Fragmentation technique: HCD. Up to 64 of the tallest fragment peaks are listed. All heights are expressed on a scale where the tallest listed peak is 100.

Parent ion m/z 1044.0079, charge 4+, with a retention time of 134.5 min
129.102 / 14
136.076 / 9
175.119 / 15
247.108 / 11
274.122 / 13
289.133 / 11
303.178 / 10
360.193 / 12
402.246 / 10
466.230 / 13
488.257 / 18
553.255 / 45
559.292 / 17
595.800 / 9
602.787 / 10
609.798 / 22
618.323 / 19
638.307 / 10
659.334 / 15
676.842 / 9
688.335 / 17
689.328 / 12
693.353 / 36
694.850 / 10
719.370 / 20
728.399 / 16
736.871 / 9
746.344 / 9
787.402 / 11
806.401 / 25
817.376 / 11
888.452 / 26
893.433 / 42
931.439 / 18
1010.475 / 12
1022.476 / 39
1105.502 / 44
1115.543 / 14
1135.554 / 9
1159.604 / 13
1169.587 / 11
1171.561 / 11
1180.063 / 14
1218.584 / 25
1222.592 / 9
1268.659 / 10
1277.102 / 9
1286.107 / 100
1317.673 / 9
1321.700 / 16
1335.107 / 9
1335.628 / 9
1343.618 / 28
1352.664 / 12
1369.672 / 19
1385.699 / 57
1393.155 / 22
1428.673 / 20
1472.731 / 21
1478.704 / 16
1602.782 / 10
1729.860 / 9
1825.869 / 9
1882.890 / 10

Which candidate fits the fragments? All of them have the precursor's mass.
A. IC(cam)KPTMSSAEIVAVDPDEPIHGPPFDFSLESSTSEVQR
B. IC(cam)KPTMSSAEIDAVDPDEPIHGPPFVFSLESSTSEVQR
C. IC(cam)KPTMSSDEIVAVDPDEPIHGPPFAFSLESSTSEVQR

Best fit: A
b and y ions matched: 28 for A, 18 for B and 14 for C.

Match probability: 0.99
Ion assignments: 175.12 (y1) | 303.18 (y2) | 402.25 (y3) | 618.32 (y5) | 719.37 (y6) | 806.40 (y7) | 893.43 (y8) | 1022.48 (y9) | 1135.55 (y10) | 1222.59 (y11) | 1369.67 (y12) | 1825.87 (y16) | 1882.89 (y17) | 1010.48 (y18^2+) | 1115.54 (y20^2+) | 1180.06 (y21^2+) | 1286.11 (y23^2+) | 1343.62 (y24^2+) | 1393.16 (y25^2+) | 1428.67 (y26^2+) | 274.12 (b2) | 1105.50 (b10) | 553.26 (b10^2+) | 1218.58 (b11) | 609.80 (b11^2+) | 659.33 (b12^2+) | 694.85 (b13^2+) | 1602.78 (b15) | 1171.56 (y21-NH3^2+) | 1277.10 (y23-H2O^2+) | 1335.11 (y24-NH3^2+) | 289.13 (C(cam)K internal) | 689.33 (PDEPIH internal)